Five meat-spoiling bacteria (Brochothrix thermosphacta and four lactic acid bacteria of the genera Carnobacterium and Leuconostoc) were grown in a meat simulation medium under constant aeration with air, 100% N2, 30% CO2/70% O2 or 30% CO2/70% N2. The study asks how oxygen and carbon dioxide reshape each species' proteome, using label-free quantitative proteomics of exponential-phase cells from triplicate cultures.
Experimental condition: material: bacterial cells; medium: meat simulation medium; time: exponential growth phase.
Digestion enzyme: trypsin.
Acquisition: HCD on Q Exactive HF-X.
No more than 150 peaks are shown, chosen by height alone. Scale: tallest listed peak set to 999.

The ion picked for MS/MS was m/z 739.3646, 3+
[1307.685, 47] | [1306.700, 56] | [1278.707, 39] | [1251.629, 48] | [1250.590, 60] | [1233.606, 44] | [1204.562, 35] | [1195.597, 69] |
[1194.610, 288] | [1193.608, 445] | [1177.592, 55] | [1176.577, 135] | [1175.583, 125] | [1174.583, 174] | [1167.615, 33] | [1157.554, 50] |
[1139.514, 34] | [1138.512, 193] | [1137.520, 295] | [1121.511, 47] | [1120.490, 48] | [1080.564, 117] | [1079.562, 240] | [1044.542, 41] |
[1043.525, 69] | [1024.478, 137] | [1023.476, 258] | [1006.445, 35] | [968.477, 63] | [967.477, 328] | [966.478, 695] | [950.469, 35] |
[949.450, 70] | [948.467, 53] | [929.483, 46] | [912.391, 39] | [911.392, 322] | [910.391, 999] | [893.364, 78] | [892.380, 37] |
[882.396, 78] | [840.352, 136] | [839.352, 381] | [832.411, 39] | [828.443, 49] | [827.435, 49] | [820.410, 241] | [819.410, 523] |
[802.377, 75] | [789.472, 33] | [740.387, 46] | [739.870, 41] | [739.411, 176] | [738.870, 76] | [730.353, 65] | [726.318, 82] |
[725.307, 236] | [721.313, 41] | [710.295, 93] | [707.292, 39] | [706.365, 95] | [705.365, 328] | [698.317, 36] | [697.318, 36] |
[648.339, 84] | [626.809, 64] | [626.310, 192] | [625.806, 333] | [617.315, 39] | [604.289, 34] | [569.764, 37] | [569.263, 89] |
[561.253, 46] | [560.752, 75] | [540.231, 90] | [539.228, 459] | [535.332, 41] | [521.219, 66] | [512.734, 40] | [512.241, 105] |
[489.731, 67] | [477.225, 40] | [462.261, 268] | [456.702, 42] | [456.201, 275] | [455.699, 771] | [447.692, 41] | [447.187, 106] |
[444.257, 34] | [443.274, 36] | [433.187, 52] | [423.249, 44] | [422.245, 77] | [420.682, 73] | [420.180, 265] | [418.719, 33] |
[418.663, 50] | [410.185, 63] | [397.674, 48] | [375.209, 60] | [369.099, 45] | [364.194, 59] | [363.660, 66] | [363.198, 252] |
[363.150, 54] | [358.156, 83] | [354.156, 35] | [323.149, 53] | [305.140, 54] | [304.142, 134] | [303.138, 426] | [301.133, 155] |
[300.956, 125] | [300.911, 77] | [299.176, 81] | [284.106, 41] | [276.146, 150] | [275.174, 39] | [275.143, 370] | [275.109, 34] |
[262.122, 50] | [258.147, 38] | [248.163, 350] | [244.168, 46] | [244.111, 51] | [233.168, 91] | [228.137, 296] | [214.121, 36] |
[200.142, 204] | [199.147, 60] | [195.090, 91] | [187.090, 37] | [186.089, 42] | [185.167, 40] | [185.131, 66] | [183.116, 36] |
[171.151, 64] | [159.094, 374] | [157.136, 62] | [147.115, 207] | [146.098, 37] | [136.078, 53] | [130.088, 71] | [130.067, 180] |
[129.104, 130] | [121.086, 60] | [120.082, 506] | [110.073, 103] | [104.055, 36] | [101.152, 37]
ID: HGQSEWNALNLFNGWVDTK - 0.99
Mods: none
Matched intensity: 72%
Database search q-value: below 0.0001
Observed mass: 2215.072 Da
Labelled peaks:
immonium H 110.073
immonium F 120.082
immonium F isotope 121.086
y1-H2O 129.104
y1-NH3 130.088
y1 147.115
internal-AL-CO 157.136
immonium W 159.094
internal-AL 185.131
internal-GQ 186.089
b2 195.090
internal-LN-CO 200.142
internal-LN 228.137
internal-GW 244.111
y2 248.163
internal-FN 262.122
internal-NAL 299.176
internal-WN 301.133
b3-H2O 305.140
b3 323.149
b6-H2O++ 354.156
internal-NGW 358.156
internal-NLF 375.209
b4 410.185
b7++ 420.180
b7++ isotope 420.682
b8-NH3++ 447.187
b8-NH3++ isotope 447.692
b8++ 455.699
b8++ isotope 456.201
b8++ 2nd isotope 456.702
y4 462.261
b9++ 512.241
b5-H2O 521.219
b5 539.228
b5 isotope 540.231
b10-NH3++ 560.752
b10-NH3++ isotope 561.253
b10++ 569.263
b10++ isotope 569.764
b11++ 625.806
b11++ isotope 626.310
b11++ 2nd isotope 626.809
y5 648.339
y6 705.365
y6 isotope 706.365
b6-H2O 707.292
b6 725.307
y7-NH3 802.377
y7 819.410
y7 isotope 820.410
b7 839.352
b7 isotope 840.352
a8 882.396
b8-H2O 892.380
b8-NH3 893.364
b8 910.391
b8 isotope 911.392
b8 2nd isotope 912.391
y8-H2O 948.467
y8-NH3 949.450
y8 966.478
y8 isotope 967.477
y8 2nd isotope 968.477
b9-NH3 1006.445
b9 1023.476
b9 isotope 1024.478
y9 1079.562
y9 isotope 1080.564
b10-NH3 1120.490
b10 1137.520
y10-NH3 1176.577
y10 1193.608
y10 isotope 1194.610
y11 1306.700